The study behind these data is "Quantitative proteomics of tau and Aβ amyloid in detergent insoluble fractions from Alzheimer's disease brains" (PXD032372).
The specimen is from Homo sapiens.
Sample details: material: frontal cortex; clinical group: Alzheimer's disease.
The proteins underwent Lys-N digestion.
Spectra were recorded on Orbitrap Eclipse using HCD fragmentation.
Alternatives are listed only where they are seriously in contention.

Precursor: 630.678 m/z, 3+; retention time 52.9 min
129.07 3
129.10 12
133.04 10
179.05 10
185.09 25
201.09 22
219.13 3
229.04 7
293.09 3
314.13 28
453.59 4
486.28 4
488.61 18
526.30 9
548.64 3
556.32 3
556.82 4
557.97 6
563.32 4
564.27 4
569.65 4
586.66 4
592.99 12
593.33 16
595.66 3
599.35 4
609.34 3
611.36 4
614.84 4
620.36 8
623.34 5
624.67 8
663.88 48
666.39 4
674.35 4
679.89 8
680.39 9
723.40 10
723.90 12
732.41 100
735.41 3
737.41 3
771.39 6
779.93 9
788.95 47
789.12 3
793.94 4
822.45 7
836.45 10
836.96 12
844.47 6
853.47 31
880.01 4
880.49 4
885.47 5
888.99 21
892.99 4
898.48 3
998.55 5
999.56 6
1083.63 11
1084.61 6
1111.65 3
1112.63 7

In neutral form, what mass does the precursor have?
It comes to 1889.012 Da, via (m/z − 1.00728) × 3.

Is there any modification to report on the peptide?
Yes, modified as follows: acetylation on the N-terminus.

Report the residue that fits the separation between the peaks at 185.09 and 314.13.
The residue mass of glutamate (E) is 129.04, which matches the gap of 129.04.

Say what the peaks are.
219.13 -> y(2), 620.36 -> y(11) 2+, 663.88 -> y(12) 2+, 732.41 -> y(13) 2+, 788.95 -> y(14) 2+, 526.30 -> y(14) 3+, 853.47 -> y(15) 2+, 888.99 -> y(16) 2+, 592.99 -> y(16) 3+, 185.09 -> b(2), 314.13 -> b(3), 564.27 -> b(5), 836.45 -> b(15) 2+, 892.99 -> b(16) 2+, 611.36 -> y(11)-H2O 2+, 723.40 -> y(13)-H2O 2+, 771.39 -> b(14)-NH3 2+, 624.67 -> prec-H2O 3+, 201.09 -> int AE, 593.33 -> y(16) 3+ 13C, 723.90 -> y(13)-H2O 2+ 13C, 836.96 -> b(15) 2+ 13C

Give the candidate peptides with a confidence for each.
1) [Acetyl]-AAEIHSRPQSSRPVLLS (prob. 0.99)